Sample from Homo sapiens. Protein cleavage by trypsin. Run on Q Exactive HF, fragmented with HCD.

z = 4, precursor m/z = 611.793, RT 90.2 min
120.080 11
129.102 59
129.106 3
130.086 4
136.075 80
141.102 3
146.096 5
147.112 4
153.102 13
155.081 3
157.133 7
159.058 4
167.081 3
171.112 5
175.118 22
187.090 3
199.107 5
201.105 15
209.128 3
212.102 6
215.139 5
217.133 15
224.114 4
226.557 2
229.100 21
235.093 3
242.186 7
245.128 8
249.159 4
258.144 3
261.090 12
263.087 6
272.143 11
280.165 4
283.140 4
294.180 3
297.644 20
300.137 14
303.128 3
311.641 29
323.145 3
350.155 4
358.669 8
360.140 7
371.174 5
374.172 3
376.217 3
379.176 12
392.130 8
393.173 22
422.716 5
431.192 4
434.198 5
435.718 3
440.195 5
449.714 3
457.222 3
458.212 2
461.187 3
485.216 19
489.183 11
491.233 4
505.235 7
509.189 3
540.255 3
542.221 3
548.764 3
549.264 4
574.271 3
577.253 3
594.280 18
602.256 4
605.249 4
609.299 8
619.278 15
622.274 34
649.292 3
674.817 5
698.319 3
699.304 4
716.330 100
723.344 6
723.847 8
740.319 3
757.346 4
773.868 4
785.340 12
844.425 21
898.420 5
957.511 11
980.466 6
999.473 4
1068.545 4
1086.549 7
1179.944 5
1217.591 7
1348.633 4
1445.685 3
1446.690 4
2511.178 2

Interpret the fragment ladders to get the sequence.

The precursor sits at m/z 611.793 with charge 4+, so the neutral mass is 2443.143 Da.

y ladder, read from the C-terminal end, beginning with water plus a proton (19.018):
y1 175.118: +156.100 = R
y? 434.198: +259.080 = possibly C(+57.02) + V, or M + Q
y? 505.235: +71.037 = A
y? 619.278: +114.043 = N
y? 716.330: +97.052 = P
y? 844.425: +128.095 = K
y? 957.511: +113.086 = L/I
y? 1086.549: +129.038 = E
y? 1217.591: +131.042 = M
y? 1348.633: +131.042 = M
y? 1445.685: +97.052 = P
Delta (MH+ - last y): 998.47 = an unresolved gap

b ladder from the N-terminus, baseline proton = 1.007:
b? 300.137: +299.130 = an unresolved gap
b? 371.174: +71.037 = A
b? 485.216: +114.042 = N
b? 622.274: +137.058 = H
b? 785.340: +163.066 = Y
b? 898.420: +113.080 = L/I
b? 999.473: +101.053 = T

Sequence with mass gaps: {299.130}ANHYLTPMMELKPNA{259.080}R. I and L are not distinguished.

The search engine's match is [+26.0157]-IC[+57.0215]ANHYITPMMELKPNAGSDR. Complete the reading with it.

299.130 Da is [+26.0157]-IC[+57.0215], whose residues add up to 299.130.
259.080 Da is GSD, whose residues add up to 259.080.
Calculated mass 2443.145 Da; observed 2443.143 Da.

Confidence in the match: highly likely
Assignments:
  175.118 y1
  434.198 y4
  505.235 y5
  619.278 y6
  716.330 y7
  358.669 y7++
  844.425 y8
  422.716 y8++
  957.511 y9
  1086.549 y10
  1217.591 y11
  609.299 y11++
  1348.633 y12
  674.817 y12++
  1445.685 y13
  723.344 y13++
  773.868 y14++
  980.466 y17++
  300.137 b2
  371.174 b3
  485.216 b4
  622.274 b5
  311.641 b5++
  785.340 b6
  393.173 b6++
  898.420 b7
  449.714 b7++
  999.473 b8
  548.764 b9++
  757.346 b20+++
  602.256 y6-NH3
  698.319 y7-H2O
  699.304 y7-NH3
  350.155 y7-NH3++
  1068.545 y10-H2O
  605.249 b5-NH3
  303.128 b5-NH3++
  491.233 b8-H2O++
  540.255 b9-NH3++
  272.143 a2
  457.222 a4
  594.280 a5
  171.112 TP-CO internal
  199.107 TP internal
  201.105 PM-CO internal
  212.102 PN internal
  215.139 IT internal
  229.100 PM internal
  235.093 MM-CO internal
  242.186 LK internal
  261.090 ME internal
  263.087 MM internal
  283.140 PNA internal
  323.145 ANH internal
  360.140 PMM internal
  374.172 MEL internal
  392.130 MME internal
  461.187 TPMM internal
  489.183 PMME internal
  542.221 PNAGSD internal
  136.075 Imm-Y
  549.264 b9++ 13C
  723.847 y13++ 13C
  1446.690 y13 13C